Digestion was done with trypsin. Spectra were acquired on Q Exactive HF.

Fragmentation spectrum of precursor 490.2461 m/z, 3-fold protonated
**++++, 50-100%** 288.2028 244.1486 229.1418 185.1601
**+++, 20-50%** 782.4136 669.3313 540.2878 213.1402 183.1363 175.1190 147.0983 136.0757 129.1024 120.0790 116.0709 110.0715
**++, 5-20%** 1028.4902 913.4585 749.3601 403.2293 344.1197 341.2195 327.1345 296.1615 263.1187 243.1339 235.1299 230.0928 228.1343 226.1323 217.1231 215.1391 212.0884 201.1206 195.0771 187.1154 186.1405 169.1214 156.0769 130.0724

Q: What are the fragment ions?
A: 110.0715 is imm H; 175.1190 is y1; 288.2028 is y2; 344.1197 is int. NND; 403.2293 is y3; 540.2878 is y4; 669.3313 is y5; 782.4136 is y6; 913.4585 is y7; 1028.4902 is y8

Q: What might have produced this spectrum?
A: {"VLNNDMLEHDIR": "99%"}

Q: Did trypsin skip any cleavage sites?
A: No, none.